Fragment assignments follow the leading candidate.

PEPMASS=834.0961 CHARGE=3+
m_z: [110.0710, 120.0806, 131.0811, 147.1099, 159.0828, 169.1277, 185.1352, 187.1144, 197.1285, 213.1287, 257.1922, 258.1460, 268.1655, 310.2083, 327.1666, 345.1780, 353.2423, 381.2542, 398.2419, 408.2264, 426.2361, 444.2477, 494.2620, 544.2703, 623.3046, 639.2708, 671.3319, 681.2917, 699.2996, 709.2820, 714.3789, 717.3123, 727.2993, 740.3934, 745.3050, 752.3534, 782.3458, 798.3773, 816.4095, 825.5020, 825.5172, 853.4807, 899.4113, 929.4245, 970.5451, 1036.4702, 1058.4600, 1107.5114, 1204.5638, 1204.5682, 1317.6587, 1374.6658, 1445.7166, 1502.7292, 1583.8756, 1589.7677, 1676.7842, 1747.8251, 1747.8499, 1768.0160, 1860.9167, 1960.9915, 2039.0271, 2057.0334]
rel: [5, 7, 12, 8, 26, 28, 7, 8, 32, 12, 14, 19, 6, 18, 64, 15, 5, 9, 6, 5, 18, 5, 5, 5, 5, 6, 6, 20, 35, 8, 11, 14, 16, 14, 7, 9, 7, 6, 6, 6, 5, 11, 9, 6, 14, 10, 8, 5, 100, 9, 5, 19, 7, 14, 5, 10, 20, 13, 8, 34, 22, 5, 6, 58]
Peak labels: 110.0710 is immonium H; 120.0806 is immonium F; 131.0811 is a2; 147.1099 is y1; 197.1285 is int. VP; 258.1460 is b3; 268.1655 is int. GIP; 327.1666 is b4-H2O; 345.1780 is b4; 426.2361 is b5-H2O; 444.2477 is b5; 494.2620 is y4; 623.3046 is y5; 752.3534 is y6; 899.4113 is y7; 1036.4702 is y8; 1107.5114 is y9; 1204.5638 is y10; 1317.6587 is y11; 1374.6658 is y12; 1445.7166 is y13; 1502.7292 is y14; 1583.8756 is b18-H2O; 1589.7677 is y15; 1676.7842 is y16; 1747.8251 is y17; 1860.9167 is y18; 2039.0271 is y20-H2O; 2057.0334 is y20
Top candidate: SAVSVPVIASSGAGIPAHFEEAFEK [99%]
Mods: none
Formula: C113H174N28O36
Theoretical neutral mass: 2499.2646 Da
Mass error: +0.8 ppm
Share of listed intensity explained: 56%
Backbone bonds with an ion: 19 of 24
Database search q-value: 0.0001
Residues whose order the peaks leave open: S1-V3, P6-V7, A22-E24

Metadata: The protease used was trypsin.